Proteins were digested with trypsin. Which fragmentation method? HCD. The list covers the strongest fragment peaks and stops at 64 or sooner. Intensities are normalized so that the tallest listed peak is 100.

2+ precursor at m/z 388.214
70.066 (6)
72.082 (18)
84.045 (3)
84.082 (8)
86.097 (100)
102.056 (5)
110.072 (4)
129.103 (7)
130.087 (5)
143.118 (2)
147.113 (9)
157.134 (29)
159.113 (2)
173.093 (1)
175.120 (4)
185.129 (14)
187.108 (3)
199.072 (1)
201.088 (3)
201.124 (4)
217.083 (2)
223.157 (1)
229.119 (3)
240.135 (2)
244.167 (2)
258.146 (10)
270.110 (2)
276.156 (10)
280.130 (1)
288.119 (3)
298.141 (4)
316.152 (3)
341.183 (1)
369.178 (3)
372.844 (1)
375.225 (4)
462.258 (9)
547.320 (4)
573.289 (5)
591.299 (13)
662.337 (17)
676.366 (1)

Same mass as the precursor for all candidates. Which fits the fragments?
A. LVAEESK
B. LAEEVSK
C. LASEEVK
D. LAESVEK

LAESVEK, choice D.

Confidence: almost certain
Explained peaks: imm. V 72.082, imm. E-H2O 84.045, imm. K-NH3 84.082, imm. L/I 86.097, imm. E 102.056, y1-H2O 129.103, y1-NH3 130.087, y1 147.113, a2 157.134, internal SV-CO 159.113, internal AE-CO 173.093, b2 185.129, internal SV 187.108, internal ES-H2O 199.072, internal AE 201.088, internal VE-CO 201.124, internal ES 217.083, internal VE 229.119, y2-H2O 258.146, internal AES-H2O 270.110, y2 276.156, internal AES 288.119, internal ESV-H2O 298.141, internal ESV 316.152, y3 375.225, y4 462.258, y5-H2O 573.289, y5 591.299, y6 662.337